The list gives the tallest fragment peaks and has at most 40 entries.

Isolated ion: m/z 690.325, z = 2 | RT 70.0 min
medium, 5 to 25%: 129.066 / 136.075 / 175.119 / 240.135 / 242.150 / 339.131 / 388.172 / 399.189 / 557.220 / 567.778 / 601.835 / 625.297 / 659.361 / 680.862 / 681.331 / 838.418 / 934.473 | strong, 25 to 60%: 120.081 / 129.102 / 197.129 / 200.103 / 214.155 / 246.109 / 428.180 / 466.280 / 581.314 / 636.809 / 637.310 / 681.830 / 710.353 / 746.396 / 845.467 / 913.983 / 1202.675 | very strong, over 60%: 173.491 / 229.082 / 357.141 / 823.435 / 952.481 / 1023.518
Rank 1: [Formyl]-EAQAELEDYRK
Probability correct: 0.90
PTMs: formylation on the N-terminus
Backbone bonds with an ion: 7 of 10
Taxon: Homo sapiens
Order not fixed by the main ion series: E1-A2, Y9-K11
Fragment annotation: 129.102 y(1)-H2O | 136.075 immonium Y | 200.103 int AQ | 229.082 b(2) | 339.131 b(3)-H2O | 357.141 b(3) | 428.180 b(4) | 466.280 y(3) | 557.220 b(5) | 567.778 y(9)-NH3++ | 581.314 y(4) | 681.331 parent-H2O++ | 681.830 parent-H2O++ isotope | 710.353 y(5) | 823.435 y(6) | 934.473 y(7)-H2O | 952.481 y(7) | 1023.518 y(8)

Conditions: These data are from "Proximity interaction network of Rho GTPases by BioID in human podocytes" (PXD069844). Species sampled: Homo sapiens. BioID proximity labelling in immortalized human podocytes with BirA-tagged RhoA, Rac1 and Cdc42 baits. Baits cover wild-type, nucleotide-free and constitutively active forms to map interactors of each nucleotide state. Experimental condition: material: immortalized podocytes, streptavidin pulldown; treatment: BioID bait Rac1; genotype: nucleotide-free mutant. The enzyme used for digestion was trypsin. Analysis was carried out on Orbitrap Fusion.